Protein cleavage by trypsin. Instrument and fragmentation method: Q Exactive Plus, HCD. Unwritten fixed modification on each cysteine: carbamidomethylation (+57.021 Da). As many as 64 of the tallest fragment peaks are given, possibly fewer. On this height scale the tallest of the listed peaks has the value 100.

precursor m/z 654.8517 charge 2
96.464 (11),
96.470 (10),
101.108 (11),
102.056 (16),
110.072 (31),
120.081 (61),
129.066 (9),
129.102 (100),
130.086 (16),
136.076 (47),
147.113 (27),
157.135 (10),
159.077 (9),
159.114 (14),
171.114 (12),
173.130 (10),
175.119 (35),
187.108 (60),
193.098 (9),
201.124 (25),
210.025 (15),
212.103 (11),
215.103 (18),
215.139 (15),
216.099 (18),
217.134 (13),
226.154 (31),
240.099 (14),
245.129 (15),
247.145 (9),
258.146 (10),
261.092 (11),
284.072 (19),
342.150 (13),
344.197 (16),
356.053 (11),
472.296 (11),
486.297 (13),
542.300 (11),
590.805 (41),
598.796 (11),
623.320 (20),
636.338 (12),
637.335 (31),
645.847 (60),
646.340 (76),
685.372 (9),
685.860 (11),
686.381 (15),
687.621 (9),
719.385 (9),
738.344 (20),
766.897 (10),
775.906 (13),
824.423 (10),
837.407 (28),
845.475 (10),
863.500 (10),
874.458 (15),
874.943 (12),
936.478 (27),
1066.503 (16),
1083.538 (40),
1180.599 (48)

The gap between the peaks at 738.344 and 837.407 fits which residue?
The gap comes to 99.063. The residue that fits is valine (V), residue mass 99.068.

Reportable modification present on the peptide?
No, nothing to report.

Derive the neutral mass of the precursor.
It is 1307.689 Da, since (m/z − 1.00728) × 2 gives that value.

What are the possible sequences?
1) KPFVVDVGYER (prob. 99%)

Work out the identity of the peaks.
y1 +R: 175.12
y5: 623.32
y6 +D: 738.34
y7 +V: 837.41
y8 +V: 936.48
y9 +F: 1083.54
y10 +P: 1180.60
y10(2+): 590.81
b2 +KP: 226.15
b4 +FV: 472.30
b6 +VD: 686.38
y9-NH3: 1066.50
a1: 101.11
precursor-H2O(2+): 645.85
precursor-NH3(2+): 646.34
VD-CO internal: 187.11
VD internal: 215.10
PF-CO internal: 217.13
PF internal: 245.13
FV internal: 247.15
PFV internal: 344.20
imm. E: 102.06
imm. F: 120.08
imm. Y: 136.08

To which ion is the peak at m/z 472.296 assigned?
The peak at m/z 472.296 is b4: the first 4 residues (KPFV), charge 1+.

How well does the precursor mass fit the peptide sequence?
The m/z should be 654.8510 in theory, so the error is +1.1 ppm.